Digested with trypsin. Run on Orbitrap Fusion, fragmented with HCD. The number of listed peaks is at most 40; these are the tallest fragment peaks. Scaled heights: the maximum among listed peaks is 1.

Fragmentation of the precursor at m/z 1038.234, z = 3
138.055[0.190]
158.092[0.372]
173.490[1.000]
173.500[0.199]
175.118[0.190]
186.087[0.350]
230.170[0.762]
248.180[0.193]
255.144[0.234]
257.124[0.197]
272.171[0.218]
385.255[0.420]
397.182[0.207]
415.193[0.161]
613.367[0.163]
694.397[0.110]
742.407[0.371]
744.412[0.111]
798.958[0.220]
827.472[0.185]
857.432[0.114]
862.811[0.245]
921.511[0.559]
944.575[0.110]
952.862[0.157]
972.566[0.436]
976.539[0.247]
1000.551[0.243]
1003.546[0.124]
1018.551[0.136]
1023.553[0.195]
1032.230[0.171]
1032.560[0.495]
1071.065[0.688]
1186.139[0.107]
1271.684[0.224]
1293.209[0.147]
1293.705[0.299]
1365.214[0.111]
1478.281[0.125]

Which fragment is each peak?
175.118 [y(1) +R] | 272.171 [y(2) +P] | 385.255 [y(3) +L] | 613.367 [y(5) +VE] | 742.407 [y(6) +E] | 857.432 [y(7) +D] | 798.958 [y(12)++] | 827.472 [y(13)++ +G] | 921.511 [y(15)++ +ST] | 1071.065 [y(18)++ +PSD] | 1293.209 [y(20)++ +SK[+229.1629]] | 952.862 [y(23)+++ +GTI] | 976.539 [y(24)+++ +A] | 186.087 [b(2) +NA] | 257.124 [b(3) +A] | 415.193 [b(5) +GT] | 972.566 [b(8) +ISK[+229.1629]] | 1271.684 [b(11) +PSD] | 1186.139 [b(20)++] | 255.144 [y(2)-NH3] | 397.182 [b(5)-H2O] | 158.092 [a(2)] | 944.575 [a(8)] | 1032.230 [precursor-H2O+++] | 1032.560 [precursor-NH3+++] | 230.170 [tag ion] | 1293.705 [y(20)++ M+1]

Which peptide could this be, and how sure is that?
NAAGTISK[+229.1629]PSDSTGPITAK[+229.1629]DEVELPR (confidence 0.99)